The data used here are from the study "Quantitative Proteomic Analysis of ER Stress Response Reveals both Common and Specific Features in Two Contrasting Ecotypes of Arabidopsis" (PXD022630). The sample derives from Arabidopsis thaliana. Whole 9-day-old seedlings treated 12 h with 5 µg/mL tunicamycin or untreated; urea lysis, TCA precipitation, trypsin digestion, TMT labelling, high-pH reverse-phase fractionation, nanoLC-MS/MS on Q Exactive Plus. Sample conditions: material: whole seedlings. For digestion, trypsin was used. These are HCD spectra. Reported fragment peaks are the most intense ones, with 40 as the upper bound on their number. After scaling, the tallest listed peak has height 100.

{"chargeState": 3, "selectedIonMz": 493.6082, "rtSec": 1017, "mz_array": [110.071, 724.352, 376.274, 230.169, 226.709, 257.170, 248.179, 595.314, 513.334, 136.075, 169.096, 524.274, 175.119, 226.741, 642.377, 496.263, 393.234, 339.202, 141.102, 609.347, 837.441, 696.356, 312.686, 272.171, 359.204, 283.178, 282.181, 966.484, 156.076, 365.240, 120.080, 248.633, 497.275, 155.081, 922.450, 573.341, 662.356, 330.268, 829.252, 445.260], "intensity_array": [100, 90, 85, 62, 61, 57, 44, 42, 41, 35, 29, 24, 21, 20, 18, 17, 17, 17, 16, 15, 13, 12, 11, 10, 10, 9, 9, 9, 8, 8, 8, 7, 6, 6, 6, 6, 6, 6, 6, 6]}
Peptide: [+229.1629]-YMAELEHK[+229.1629]
P(correct): 90%
PTMs: a TMT 6/10/11-plex tag on the N-terminus and a TMT 6/10/11-plex tag on K8
Calculated monoisotopic mass: 1477.8005 Da
Bonds covered: 7 of 7
Observed mass: 1477.803 Da
Order taken from the database: none
Peaks accounted for: Imm-H 110.071 | Imm-Y 136.075 | whole tag 230.169 | y2++ 257.170 | y3-H2O++ 312.686 | a1 365.240 | y1 376.274 | b1 393.234 | y2 513.334 | b2 524.274 | b3 595.314 | y3 642.377 | a4 696.356 | b4 724.352 | b5 837.441 | b6 966.484